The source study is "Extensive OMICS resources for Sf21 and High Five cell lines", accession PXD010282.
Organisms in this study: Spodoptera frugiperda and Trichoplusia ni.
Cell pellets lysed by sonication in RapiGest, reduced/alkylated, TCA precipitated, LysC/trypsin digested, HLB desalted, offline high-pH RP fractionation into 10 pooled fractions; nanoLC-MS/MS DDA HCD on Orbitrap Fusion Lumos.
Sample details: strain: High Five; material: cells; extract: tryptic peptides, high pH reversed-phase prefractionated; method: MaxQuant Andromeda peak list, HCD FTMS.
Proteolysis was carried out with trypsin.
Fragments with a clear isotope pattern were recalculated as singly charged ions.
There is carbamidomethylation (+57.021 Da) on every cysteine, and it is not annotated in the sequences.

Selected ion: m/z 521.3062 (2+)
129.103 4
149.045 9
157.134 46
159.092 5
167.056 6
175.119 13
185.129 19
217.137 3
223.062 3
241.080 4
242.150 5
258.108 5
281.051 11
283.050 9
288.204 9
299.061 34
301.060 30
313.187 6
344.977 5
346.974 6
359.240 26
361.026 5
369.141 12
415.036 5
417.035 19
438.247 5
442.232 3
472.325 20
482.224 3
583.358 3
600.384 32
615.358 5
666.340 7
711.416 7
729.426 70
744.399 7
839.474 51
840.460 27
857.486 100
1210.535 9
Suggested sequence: ALQEQLAIR
Est. probability: 0.99
Calculated monoisotopic mass: 1040.5978 Da | Explained intensity: 69% | Cleavages seen: 7 of 8 | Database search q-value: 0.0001 | Taxon: Trichoplusia ni | Neutral mass: 1040.598 Da | Residues the ladder does not order: A1-L2
Identified fragments:
175.119 y1
288.204 y2
359.240 y3
472.325 y4
600.384 y5
729.426 y6
857.486 y7
185.129 b2
313.187 b3
442.232 b4
583.358 y5-NH3
711.416 y6-H2O
839.474 y7-H2O
840.460 y7-NH3
666.340 b6-NH3
157.134 a2
242.150 internal LQ
258.108 internal QE